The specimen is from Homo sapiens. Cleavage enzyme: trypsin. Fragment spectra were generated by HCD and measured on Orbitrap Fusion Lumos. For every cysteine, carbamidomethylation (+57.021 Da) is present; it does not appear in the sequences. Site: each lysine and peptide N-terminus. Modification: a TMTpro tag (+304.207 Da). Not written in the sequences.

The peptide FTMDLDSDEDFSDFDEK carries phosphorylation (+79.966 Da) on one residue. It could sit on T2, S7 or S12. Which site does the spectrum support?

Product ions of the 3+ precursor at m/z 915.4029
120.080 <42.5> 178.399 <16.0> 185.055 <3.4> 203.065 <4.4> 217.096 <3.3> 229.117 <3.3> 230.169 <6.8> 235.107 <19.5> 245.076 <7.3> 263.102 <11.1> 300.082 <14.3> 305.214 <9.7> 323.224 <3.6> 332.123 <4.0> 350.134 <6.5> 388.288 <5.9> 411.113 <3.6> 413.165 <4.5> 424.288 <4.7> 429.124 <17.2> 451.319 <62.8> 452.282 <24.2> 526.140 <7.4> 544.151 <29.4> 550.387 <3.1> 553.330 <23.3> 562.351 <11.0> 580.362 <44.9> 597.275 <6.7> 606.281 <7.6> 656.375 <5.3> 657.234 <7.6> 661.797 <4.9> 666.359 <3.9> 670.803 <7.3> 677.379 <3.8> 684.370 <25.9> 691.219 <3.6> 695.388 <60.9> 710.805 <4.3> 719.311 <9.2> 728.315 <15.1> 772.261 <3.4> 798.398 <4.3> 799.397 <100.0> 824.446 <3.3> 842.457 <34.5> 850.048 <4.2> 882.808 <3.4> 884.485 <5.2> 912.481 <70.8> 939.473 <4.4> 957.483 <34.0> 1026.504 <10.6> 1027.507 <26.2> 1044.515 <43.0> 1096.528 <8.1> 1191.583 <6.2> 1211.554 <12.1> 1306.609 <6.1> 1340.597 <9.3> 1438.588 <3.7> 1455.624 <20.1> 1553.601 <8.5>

With the modification on S7 there is a fit to b3 at 684.370, b4 at 799.397 and b5 at 912.481; with it on T2 there is not. S7 accounts for y6 at 1044.515, y7 at 1191.583 and b10 at 1553.601, which S12 cannot do. The modified site is S7, giving FTMDLDS(ph)DEDFSDFDEK.

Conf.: 0.99
Peaks accounted for: y1 = 451.32, y2 = 580.36, y3 = 695.39, y4 = 842.46, y5 = 957.48, y6 = 1044.52, y7 = 1191.58, y8 = 1306.61, b1 = 452.28, b2 = 553.33, b3 = 684.37, b4 = 799.40, b5 = 912.48, b6 = 1027.51, b10 = 1553.60, y2-H2O = 562.35, y3-H2O = 677.38, y4-H2O = 824.45, y5-H2O = 939.47, y6-H2O = 1026.50, b3-H2O = 666.36, b7-H3PO4 = 1096.53, b8-H3PO4 = 1211.55, b9-H3PO4 = 1340.60, b10-H3PO4 = 1455.62, a1 = 424.29, a3 = 656.38, a5 = 884.49, int SD-H2O = 185.06, int SD = 203.07, int FS-H2O = 217.10, int DL = 229.12, int FS = 235.11, int DE = 245.08, int DF = 263.10, int DFS-H2O = 332.12, int DFS = 350.13, F immonium = 120.08, tag ion = 305.21